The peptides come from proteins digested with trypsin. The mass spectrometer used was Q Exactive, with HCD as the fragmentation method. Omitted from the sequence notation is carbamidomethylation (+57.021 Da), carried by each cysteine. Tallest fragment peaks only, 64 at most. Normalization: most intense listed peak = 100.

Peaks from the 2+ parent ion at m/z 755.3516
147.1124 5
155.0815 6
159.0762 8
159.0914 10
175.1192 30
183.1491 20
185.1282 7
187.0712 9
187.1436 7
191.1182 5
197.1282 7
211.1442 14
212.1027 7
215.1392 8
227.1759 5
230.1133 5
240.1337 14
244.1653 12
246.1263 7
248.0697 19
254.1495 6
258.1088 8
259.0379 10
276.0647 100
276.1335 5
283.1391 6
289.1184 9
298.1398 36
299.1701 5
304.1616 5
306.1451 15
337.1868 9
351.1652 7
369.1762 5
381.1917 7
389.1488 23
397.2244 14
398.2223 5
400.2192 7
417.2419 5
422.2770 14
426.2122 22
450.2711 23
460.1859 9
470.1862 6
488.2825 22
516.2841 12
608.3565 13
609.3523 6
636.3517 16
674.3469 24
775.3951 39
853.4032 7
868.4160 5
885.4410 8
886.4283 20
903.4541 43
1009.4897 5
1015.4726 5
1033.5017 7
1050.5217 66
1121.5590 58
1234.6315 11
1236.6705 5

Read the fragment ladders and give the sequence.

Taking the precursor at m/z 755.3516 with its charge of 2+, we get a neutral mass of 1508.689 Da.

From the C-terminus, the y series, with water plus one proton (19.018) as its origin:
y1 175.1192: +156.1014 = R
y2 304.1616: +129.0424 = E
y3 417.2419: +113.0803 = L/I
y4 488.2825: +71.0406 = A
y? 674.3469: +186.0644 = maybe W, or A + D, or E + G; order not shown
y? 775.3951: +101.0482 = T
y? 903.4541: +128.0590 = Q
y? 1050.5217: +147.0676 = F
y? 1121.5590: +71.0373 = A
y? 1234.6315: +113.0725 = L/I
Taking the last y ion from MH+ leaves 275.06 = maybe C(+57.02) + D; order not shown

b ladder as read from the N-terminus, with a proton (1.007) as the base:
b2 276.0647: +275.0574 = maybe C(+57.02) + D; order not shown
b3 389.1488: +113.0841 = L/I
b4 460.1859: +71.0371 = A

What the steps support is [275.0574]LAFQT[186.0644]ALER; they leave the rest open. L stands for leucine or isoleucine, which have the same mass.

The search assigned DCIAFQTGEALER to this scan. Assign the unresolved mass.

275.0574 Da is DC[+57.0215], whose residues add up to 275.058.
186.0644 Da is GE, whose residues add up to 186.064.
The whole peptide comes to 1508.693 Da, against 1508.689 measured.

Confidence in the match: 0.99
Interpreted peaks:
159.0762	int(TG)
175.1192	y(1)
185.1282	int(IA)
187.0712	int(GE)
212.1027	int(QT-H2O)
230.1133	int(QT)
248.0697	a(2)
258.1088	int(GEA)
276.0647	b(2)
276.1335	int(FQ)
304.1616	y(2)
389.1488	b(3)
400.2192	y(3)-NH3
417.2419	y(3)
460.1859	b(4)
488.2825	y(4)
674.3469	y(6)
775.3951	y(7)
885.4410	y(8)-H2O
886.4283	y(8)-NH3
903.4541	y(8)
1033.5017	y(9)-NH3
1050.5217	y(9)
1121.5590	y(10)
1234.6315	y(11)